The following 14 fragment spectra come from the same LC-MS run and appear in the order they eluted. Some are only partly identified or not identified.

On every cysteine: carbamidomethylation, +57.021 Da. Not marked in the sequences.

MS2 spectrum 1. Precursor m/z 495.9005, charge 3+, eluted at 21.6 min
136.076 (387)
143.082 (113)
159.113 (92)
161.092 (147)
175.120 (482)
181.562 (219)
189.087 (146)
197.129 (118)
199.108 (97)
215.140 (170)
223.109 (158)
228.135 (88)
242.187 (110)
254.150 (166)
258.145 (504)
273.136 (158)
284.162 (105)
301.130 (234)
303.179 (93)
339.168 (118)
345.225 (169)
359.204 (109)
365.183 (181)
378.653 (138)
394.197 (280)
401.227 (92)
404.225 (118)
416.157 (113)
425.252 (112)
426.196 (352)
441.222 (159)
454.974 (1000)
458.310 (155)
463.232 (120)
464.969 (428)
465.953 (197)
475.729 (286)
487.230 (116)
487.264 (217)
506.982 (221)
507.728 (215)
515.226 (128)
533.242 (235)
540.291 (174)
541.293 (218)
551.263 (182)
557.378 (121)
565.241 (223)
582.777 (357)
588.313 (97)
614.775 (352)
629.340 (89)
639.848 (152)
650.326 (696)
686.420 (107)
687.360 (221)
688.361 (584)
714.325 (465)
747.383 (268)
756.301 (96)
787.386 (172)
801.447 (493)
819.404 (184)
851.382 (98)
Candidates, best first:
- SK[Acetyl]VDYHYQTM[Oxidation]R (0.99)
Mods: acetylation on K2 and oxidation on M10 | Theoretical neutral mass: 1484.6718 Da | Error: +5.3 ppm | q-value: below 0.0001 | From protein: Poly(A) ribonuclease POP2 (POP2, P39008) | Observed mass: 1484.680 Da | Residues the ladder does not order: S1-K2, Q8-T9
Matched peaks: 650.326 y5-CH4SO; 258.145 b2; 175.120 y1; 714.325 y5; 136.076 imm. Y; 582.777 b9++; 426.196 y6++; 614.775 y9++; 475.729 y7-CH4SO++; 394.197 y6-CH4SO++; 533.242 y8-CH4SO++; 565.241 y8++; 487.264 y4-CH4SO; 507.728 y7++; 551.263 y4; 787.386 y6-CH4SO; 515.226 internal VDYH; 416.157 internal DYH; 359.204 y3-CH4SO; 851.382 y6

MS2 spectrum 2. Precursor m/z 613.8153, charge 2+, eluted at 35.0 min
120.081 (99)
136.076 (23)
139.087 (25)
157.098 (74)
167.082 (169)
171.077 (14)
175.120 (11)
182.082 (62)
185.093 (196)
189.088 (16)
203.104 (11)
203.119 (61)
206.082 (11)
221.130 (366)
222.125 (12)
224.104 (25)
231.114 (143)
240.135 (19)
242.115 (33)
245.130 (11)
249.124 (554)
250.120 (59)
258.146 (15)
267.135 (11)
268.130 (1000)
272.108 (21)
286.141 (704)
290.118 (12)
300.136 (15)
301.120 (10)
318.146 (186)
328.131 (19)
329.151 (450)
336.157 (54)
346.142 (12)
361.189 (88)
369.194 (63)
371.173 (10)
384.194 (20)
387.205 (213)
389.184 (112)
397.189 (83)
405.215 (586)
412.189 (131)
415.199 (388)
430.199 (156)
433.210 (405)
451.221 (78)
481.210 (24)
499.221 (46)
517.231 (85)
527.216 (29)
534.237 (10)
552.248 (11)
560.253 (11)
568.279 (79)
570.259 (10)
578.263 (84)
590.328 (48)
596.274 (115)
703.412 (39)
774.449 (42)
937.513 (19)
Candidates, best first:
- MSAYAISASK[Acetyl]R (0.90)
Mods: acetylation on K10 | Theoretical neutral mass: 1225.6125 Da | Error: +2.9 ppm | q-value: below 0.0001 | From protein: Phosphoribosylaminoimidazole carboxylase (ADE2, P21264) | Observed mass: 1225.616 Da | Residues the ladder does not order: M1-A3, S7-K10
Matched peaks: 590.328 y5; 774.449 y7; 703.412 y6; 136.076 imm. Y; 272.108 b3-H2O; 937.513 y8; 290.118 b3; 175.120 y1

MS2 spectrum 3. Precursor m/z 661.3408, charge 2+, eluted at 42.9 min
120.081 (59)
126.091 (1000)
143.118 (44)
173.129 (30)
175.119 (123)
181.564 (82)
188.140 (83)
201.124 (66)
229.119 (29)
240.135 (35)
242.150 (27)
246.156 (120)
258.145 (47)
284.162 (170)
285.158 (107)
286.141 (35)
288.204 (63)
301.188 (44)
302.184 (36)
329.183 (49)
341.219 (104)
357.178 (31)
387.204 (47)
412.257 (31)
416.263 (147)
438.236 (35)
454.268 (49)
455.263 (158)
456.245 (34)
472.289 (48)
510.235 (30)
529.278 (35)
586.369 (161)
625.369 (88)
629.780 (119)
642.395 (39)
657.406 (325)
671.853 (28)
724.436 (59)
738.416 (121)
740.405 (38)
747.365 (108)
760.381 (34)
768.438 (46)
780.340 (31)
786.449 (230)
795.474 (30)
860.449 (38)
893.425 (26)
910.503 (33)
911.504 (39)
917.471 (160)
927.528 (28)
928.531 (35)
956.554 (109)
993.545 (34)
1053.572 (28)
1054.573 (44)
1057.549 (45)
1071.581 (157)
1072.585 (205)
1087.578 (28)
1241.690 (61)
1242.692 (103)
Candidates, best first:
- FSK[Acetyl]GITENDLR (0.90)
Mods: acetylation on K3 | Theoretical neutral mass: 1320.6674 Da | Error: -0.3 ppm | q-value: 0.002 | From protein: Uncharacterized protein YJL049W (YJL049W, P47048) | Observed mass: 1320.667 Da | Residues the ladder does not order: F1-S2, T6-D9
Matched peaks: 126.091 imm. K(ac)-NH3; 917.471 y8; 175.119 y1; 747.365 y6; 288.204 y2; 120.081 imm. F; 387.204 b3-H2O; 143.118 imm. K(ac); 860.449 y7; 1087.578 y9

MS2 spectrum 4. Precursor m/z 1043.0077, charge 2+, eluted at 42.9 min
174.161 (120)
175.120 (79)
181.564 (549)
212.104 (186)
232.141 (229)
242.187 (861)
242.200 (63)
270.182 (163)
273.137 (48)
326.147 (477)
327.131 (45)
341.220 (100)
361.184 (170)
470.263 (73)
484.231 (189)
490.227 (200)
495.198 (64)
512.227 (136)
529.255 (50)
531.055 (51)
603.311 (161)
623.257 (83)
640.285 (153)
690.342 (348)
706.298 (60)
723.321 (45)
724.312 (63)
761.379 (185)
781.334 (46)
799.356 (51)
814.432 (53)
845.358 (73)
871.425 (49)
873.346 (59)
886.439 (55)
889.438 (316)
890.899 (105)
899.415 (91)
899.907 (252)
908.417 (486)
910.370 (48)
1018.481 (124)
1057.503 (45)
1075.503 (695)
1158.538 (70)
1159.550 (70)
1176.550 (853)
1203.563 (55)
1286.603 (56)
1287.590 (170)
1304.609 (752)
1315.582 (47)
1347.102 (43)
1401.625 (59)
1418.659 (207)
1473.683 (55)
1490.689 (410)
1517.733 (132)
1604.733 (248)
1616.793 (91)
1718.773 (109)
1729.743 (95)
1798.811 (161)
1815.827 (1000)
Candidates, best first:
- K[Acetyl]VPNNWQTGEQASLEEGR (0.95)
Mods: acetylation on K1 | Theoretical neutral mass: 2083.9923 Da | Error: +4.1 ppm | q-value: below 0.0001 | From protein: Protein EMP47 (EMP47, P43555) | Observed mass: 2084.001 Da | Residues the ladder does not order: K1-V2
Matched peaks: 1815.827 y16; 242.187 a2; 1176.550 y11; 1304.609 y12; 1075.503 y10; 908.417 y16++; 326.147 internal PNN; 1490.689 y13; 690.342 y6; 889.438 y8; 899.907 y16-NH3++; 1604.733 y14; 232.141 y2; 490.227 y4; 212.104 internal PN; 761.379 y7; 1287.590 y12-NH3; 361.184 y3; 270.182 b2; 1798.811 y16-NH3; 603.311 y5; 640.285 internal PNNWQ; 512.227 internal PNNW; 1018.481 y9; 1718.773 y15; 899.415 y16-H2O++; 175.120 y1; 1158.538 y11-H2O; 1159.550 y11-H2O isotope; 1286.603 y12-H2O; 529.255 y10-H2O++; 871.425 y8-H2O

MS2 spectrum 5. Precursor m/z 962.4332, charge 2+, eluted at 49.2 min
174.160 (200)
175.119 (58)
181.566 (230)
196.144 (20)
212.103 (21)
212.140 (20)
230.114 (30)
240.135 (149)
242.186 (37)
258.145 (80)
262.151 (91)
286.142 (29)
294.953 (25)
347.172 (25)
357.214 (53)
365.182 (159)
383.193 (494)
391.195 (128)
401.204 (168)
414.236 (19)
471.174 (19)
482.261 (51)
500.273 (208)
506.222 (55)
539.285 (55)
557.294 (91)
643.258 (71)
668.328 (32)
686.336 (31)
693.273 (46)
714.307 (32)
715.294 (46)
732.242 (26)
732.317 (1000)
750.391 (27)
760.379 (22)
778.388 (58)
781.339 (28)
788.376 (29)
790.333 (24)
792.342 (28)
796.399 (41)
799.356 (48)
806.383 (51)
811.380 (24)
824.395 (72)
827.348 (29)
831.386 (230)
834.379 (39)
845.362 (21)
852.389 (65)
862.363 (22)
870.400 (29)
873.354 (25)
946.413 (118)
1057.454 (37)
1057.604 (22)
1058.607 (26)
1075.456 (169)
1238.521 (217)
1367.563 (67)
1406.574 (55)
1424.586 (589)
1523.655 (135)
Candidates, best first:
- [Acetyl]-TSK[Acetyl]VGEYEDVPEDESR (0.99)
Mods: acetylation on the N-terminus and acetylation on K3 | Theoretical neutral mass: 1922.8381 Da | Error: +7.1 ppm | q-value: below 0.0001 | From protein: Putative tyrosine-protein phosphatase OCA1 (OCA1, P50946) | Observed mass: 1922.852 Da | Residues the ladder does not order: T1-K3, P11-E12
Matched peaks: 732.317 y6; 1424.586 y12; 383.193 b3-H2O; 831.386 y7; 1238.521 y10; 500.273 b4; 1075.456 y9; 401.204 b3; 240.135 internal SK[Acetyl]-H2O; 1523.655 y13; 391.195 y3; 946.413 y8; 557.294 b5; 262.151 y2; 258.145 internal SK[Acetyl]; 1367.563 y11; 175.119 y1; 506.222 y4; 1406.574 y12-H2O; 539.285 b5-H2O; 357.214 internal SK[Acetyl]V; 482.261 b4-H2O; 715.294 y6-NH3; 1057.454 y9-H2O; 668.328 b6-H2O; 714.307 y6-H2O; 686.336 b6; 286.142 internal VGE; 414.236 internal SK[Acetyl]VG; 471.174 internal PEDE

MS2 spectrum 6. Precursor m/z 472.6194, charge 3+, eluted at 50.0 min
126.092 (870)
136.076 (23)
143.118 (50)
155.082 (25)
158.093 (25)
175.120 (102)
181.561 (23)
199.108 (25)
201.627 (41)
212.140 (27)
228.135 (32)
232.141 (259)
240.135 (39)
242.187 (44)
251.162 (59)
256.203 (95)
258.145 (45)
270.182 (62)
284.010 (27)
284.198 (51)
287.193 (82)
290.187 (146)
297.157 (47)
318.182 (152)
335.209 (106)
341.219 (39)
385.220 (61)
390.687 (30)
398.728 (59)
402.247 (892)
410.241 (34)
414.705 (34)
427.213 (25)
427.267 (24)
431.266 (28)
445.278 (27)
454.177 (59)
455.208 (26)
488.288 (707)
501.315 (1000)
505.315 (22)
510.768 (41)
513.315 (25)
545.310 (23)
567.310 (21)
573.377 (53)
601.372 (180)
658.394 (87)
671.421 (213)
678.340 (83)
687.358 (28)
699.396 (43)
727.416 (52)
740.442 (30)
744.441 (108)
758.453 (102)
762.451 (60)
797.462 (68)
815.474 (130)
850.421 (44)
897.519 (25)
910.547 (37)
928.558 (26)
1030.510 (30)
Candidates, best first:
- IGLGFK[Acetyl]KLVNER (0.90)
Mods: acetylation on K6 | Theoretical neutral mass: 1414.8296 Da | Error: +4.8 ppm | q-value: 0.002 | From protein: DNA polymerase (POL1, A6ZRX8) | Observed mass: 1414.836 Da | Residues the ladder does not order: I1-L3, K7-E11
Matched peaks: 126.092 imm. K(ac)-NH3; 488.288 b5; 758.453 y6; 175.120 y1; 256.203 a3; 658.394 b6; 284.198 b3; 143.118 a2; 341.219 b4; 910.547 y7-H2O; 740.442 y6-H2O; 928.558 y7; 158.093 y1-NH3

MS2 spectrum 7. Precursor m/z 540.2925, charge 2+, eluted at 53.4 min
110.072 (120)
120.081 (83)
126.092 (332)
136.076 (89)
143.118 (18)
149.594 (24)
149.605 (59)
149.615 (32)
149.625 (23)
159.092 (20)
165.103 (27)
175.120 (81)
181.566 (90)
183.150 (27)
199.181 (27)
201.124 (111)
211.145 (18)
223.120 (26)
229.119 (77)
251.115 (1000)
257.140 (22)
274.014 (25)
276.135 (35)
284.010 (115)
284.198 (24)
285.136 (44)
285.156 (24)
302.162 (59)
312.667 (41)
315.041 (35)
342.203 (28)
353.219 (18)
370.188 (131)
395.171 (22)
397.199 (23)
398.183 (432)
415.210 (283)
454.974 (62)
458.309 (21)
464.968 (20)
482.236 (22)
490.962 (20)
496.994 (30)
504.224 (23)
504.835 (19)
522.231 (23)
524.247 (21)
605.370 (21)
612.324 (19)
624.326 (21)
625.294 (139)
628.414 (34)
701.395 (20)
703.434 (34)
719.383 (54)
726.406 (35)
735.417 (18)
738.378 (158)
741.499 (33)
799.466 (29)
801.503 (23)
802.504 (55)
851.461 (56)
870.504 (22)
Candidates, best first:
- DLILTEYGR (0.99)
Mods: none | Theoretical neutral mass: 1078.5659 Da | Error: +4.2 ppm | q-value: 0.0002 | From protein: Pre-mRNA-splicing factor 8 (PRP8, P33334) | Observed mass: 1078.570 Da | Residues the ladder does not order: D1-L2, E6-G8
Matched peaks: 738.378 y6; 625.294 y5; 201.124 a2; 136.076 imm. Y; 175.120 y1; 229.119 b2; 851.461 y7; 342.203 b3; 524.247 y4

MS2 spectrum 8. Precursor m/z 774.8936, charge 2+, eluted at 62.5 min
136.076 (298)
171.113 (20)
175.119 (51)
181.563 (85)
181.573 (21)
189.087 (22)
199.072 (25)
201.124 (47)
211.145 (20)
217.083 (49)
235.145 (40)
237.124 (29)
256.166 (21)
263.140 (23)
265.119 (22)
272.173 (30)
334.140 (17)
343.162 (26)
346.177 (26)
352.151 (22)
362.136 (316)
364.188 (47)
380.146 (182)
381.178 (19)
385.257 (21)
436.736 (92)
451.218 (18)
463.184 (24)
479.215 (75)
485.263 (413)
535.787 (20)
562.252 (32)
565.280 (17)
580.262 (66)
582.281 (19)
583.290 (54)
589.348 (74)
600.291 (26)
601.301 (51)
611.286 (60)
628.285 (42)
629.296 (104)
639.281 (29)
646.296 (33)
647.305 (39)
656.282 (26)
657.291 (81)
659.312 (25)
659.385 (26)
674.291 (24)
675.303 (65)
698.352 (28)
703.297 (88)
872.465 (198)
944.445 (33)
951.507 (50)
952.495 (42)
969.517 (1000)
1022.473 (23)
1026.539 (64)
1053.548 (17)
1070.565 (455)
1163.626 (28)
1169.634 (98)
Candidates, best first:
- DTYVTPPGEGFLPR (0.99)
Mods: none | Theoretical neutral mass: 1547.7620 Da | Error: +6.9 ppm | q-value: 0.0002 | From protein: tRNA N6-adenosine threonylcarbamoyltransferase (KAE1, P36132) | Observed mass: 1547.773 Da | Residues the ladder does not order: D1-T2, P7-E9, G10-F11
Matched peaks: 969.517 y9; 1070.565 y10; 485.263 y9++; 362.136 b3-H2O; 136.076 imm. Y; 872.465 y8; 380.146 b3; 1169.634 y11; 436.736 y8++; 479.215 b4; 589.348 y5; 580.262 b5; 175.119 y1; 601.301 internal PGEGFL; 951.507 y9-H2O; 217.083 b2; 201.124 internal VT; 364.188 internal TYV; 952.495 y9-NH3; 235.145 internal YV-CO; 562.252 b5-H2O; 272.173 y2; 237.124 internal TY-CO; 346.177 internal TYV-H2O; 199.072 b2-H2O; 263.140 internal YV; 189.087 a2; 352.151 a3; 265.119 internal TY; 385.257 y3; 535.787 y10++; 211.145 internal LP; 381.178 internal PPGE; 451.218 a4; 1053.548 y10-NH3; 334.140 internal EGF

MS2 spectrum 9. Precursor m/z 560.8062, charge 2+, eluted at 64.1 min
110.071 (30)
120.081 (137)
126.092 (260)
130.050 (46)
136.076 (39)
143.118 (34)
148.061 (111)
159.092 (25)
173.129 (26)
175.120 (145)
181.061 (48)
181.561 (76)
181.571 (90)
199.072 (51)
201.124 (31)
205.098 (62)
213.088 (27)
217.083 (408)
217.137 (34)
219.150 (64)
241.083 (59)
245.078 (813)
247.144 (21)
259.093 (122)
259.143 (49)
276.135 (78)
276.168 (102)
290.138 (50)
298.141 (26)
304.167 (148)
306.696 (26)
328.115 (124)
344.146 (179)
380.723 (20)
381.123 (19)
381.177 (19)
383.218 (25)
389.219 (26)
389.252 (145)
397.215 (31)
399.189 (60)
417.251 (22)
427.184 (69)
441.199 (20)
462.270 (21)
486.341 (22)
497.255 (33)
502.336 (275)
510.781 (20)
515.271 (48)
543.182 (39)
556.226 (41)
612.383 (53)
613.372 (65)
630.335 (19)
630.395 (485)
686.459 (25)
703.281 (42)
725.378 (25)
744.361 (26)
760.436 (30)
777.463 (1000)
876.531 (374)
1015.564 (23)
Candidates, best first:
- DEVFQLITR (0.99)
Mods: none | Theoretical neutral mass: 1119.5924 Da | Error: +4.8 ppm | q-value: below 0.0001 | From protein: Membrane-anchored lipid-binding protein LAM6 (LAM6, Q08001) | Observed mass: 1119.598 Da | Residues the ladder does not order: D1-E2
Matched peaks: 777.463 y6; 245.078 b2; 630.395 y5; 217.083 a2; 876.531 y7; 502.336 y4; 344.146 b3; 389.252 y3; 175.120 y1; 120.081 imm. F; 276.168 y2; 276.135 internal FQ; 613.372 y5-NH3; 219.150 internal VF-CO; 612.383 y5-H2O; 259.143 y2-NH3; 760.436 y6-NH3; 389.219 internal FQL; 306.696 y5-H2O++; 247.144 internal VF; 380.723 y6-NH3++

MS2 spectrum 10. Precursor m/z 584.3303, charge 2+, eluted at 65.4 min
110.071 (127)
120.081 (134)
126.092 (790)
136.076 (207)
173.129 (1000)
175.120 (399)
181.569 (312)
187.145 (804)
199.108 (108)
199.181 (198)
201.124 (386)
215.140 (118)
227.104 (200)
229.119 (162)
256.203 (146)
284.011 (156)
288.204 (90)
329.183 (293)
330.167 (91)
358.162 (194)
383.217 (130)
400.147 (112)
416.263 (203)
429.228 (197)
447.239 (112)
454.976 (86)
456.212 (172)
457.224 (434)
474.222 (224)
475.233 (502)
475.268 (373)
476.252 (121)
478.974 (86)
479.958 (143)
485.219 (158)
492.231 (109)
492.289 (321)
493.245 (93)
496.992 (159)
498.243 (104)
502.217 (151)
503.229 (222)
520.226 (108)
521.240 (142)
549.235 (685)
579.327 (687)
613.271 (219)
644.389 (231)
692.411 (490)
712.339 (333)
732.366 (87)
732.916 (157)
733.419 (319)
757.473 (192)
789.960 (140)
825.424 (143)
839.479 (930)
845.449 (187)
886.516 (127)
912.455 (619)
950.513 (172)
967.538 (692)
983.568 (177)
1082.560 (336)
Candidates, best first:
- SIQFIYQLR (0.99)
Mods: none | Theoretical neutral mass: 1166.6448 Da | Error: +1.1 ppm | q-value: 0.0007 | From protein: Ubiquitin carboxyl-terminal hydrolase 2 (UBP2, Q01476) | Observed mass: 1166.646 Da | Residues the ladder does not order: S1-I2
Matched peaks: 173.129 a2; 839.479 y6; 967.538 y7; 579.327 y4; 692.411 y5; 175.120 y1; 201.124 b2; 329.183 b3; 136.076 imm. Y; 416.263 y3; 950.513 y7-NH3; 120.081 imm. F; 476.252 b4; 288.204 y2

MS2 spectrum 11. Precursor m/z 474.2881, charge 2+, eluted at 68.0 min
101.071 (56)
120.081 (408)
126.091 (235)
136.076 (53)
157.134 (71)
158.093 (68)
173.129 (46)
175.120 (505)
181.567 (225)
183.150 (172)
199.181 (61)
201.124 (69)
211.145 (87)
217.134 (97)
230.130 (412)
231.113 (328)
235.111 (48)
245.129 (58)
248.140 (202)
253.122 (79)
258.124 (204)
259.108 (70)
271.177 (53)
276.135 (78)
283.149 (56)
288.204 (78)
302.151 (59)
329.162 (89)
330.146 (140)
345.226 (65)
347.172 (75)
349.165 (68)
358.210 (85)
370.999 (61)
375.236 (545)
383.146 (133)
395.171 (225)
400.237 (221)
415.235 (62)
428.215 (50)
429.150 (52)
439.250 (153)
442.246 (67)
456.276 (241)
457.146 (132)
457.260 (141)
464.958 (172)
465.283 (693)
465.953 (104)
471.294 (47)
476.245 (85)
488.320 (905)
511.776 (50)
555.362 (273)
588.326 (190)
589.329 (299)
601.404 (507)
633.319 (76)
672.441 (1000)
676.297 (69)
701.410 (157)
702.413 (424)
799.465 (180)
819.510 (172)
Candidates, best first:
- QFALLSLR (0.99)
Mods: none | Theoretical neutral mass: 946.5600 Da | Error: +1.7 ppm | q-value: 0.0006 | From protein: Importin subunit beta-5 (KAP114, P53067) | Observed mass: 946.562 Da | Residues the ladder does not order: none
Matched peaks: 672.441 y6; 488.320 y4; 465.283 prec-H2O++; 375.236 y3; 601.404 y5; 175.120 y1; 120.081 imm. F; 258.124 b2-H2O; 248.140 a2; 819.510 y7; 330.146 b3-NH3; 329.162 b3-H2O; 358.210 y3-NH3; 276.135 b2; 288.204 y2; 347.172 b3; 259.108 b2-NH3; 201.124 internal LS; 158.093 y1-NH3; 442.246 b4-H2O; 101.071 a1; 271.177 y2-NH3; 471.294 y4-NH3; 173.129 internal LS-CO

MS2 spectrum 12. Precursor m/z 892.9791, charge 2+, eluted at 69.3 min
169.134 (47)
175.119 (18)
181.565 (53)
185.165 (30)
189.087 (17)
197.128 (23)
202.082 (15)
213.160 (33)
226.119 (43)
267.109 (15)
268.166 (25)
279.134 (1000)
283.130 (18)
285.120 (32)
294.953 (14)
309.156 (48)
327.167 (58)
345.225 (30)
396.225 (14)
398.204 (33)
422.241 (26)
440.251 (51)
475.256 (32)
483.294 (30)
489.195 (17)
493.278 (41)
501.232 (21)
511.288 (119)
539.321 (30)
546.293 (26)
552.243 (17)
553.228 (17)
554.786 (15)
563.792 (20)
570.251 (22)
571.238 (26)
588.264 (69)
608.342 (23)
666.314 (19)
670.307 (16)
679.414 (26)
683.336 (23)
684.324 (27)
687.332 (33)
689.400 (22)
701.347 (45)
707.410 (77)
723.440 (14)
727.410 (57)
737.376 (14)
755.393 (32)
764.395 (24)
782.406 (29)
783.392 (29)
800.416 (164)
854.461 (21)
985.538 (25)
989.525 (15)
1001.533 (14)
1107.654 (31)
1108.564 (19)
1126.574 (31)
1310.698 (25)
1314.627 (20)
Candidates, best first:
- [Acetyl]-M[Oxidation]LRSLHSAATLSNK[Acetyl]R (0.90)
Mods: acetylation on the N-terminus, oxidation on M1 and acetylation on K14 | Theoretical neutral mass: 1783.9363 Da | Error: +4.1 ppm | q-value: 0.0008 | From protein: MIOREX complex component 12 (MRX12, P47084) | Observed mass: 1783.944 Da | Residues the ladder does not order: M1-H6, S7-T10, S12-N13
Matched peaks: 1126.574 b10; 345.225 y2; 546.293 y4; 563.792 b10++; 1108.564 b10-H2O; 175.119 y1; 554.786 b10-H2O++; 989.525 y9

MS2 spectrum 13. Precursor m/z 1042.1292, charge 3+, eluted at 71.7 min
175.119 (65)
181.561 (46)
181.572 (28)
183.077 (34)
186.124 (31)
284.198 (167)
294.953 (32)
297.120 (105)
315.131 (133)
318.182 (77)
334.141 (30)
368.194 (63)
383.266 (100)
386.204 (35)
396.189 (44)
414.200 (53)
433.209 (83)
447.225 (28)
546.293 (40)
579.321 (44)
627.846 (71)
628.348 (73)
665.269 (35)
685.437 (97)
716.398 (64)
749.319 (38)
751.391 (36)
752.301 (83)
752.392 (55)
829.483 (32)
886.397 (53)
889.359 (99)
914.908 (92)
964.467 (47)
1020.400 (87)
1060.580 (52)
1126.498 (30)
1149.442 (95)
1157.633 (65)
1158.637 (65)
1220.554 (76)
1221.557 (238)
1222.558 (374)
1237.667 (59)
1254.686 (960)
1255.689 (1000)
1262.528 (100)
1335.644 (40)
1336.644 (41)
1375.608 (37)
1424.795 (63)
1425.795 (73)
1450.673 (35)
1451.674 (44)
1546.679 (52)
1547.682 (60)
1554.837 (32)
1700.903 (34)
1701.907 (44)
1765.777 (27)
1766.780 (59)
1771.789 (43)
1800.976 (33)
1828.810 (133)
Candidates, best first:
- EANVMSLECYVGPQGNLLEMHSSQCDR (0.99)
Mods: only the fixed ones | Theoretical neutral mass: 3123.3518 Da | Error: +4.5 ppm | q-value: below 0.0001 | From protein: Glutamate synthase [NADH] (GLT1, Q12680) | Observed mass: 3123.366 Da | Residues the ladder does not order: E1-N3, M5-V11, P13-Q14, G15-N16, S23-D26
Matched peaks: 1221.557 b22-H2O++; 1828.810 y16; 315.131 b3; 297.120 b3-H2O; 1262.528 y10; 889.359 y7; 1149.442 y9; 914.908 y16++; 1020.400 y8; 752.301 y6; 175.119 y1; 1547.682 y13 isotope; 414.200 b4; 886.397 y15++; 1546.679 y13; 396.189 b4-H2O; 1771.789 y15; 1375.608 y11; 665.269 y5; 386.204 a4; 183.077 b2-H2O

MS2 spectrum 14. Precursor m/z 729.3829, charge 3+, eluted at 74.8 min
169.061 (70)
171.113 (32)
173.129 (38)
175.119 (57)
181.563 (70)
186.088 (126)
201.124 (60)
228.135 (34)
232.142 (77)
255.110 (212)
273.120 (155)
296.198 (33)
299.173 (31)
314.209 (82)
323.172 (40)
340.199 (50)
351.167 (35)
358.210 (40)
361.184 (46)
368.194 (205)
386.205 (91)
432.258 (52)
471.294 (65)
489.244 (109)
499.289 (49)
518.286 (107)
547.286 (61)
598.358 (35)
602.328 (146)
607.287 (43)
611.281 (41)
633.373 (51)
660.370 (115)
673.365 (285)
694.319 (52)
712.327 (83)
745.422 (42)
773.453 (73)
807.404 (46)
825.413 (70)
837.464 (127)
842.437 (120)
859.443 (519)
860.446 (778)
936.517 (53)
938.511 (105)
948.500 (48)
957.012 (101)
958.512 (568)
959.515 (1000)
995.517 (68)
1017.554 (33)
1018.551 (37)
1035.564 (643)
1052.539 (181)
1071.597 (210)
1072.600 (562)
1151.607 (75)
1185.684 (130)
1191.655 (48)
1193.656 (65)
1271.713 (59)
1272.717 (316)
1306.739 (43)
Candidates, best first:
- LCPDSHK[Acetyl]LGSLYIIDSIGR (0.80)
- [Acetyl]-LCPDSHKLGSLYIIDSIGR (0.10)
Too few site-determining ions to place the modification firmly.
From protein: Protein NRD1 (NRD1, P53617) | Observed mass: 2185.127 Da
Matched peaks for the first candidate: 660.370 y6; 957.012 y17++; 232.142 y2; 773.453 y7; 1193.656 y11; 547.286 y5; 175.119 y1; 936.517 y8; 432.258 y4; 948.500 y17-NH3++; 1306.739 y12
Apparently also in the isolation window: GQSLIVWAIQEGR (2+, m/z 728.90): 186.088 b2; 273.120 b3; 361.184 y3; 386.205 b4; 489.244 y4; 499.289 b5; 598.358 b6; 602.328 y5; 673.365 y6; 859.443 y7; 958.512 y8; 1071.597 y9; 1271.713 y11

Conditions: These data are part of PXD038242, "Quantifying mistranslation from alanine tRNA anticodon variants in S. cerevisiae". Organism of origin: Saccharomyces cerevisiae. Experimental condition: material: cells; medium: medium lacking leucine and uracil. enzyme=trypsin. The fragmentation method was HCD, and the measurements were made on Orbitrap Eclipse.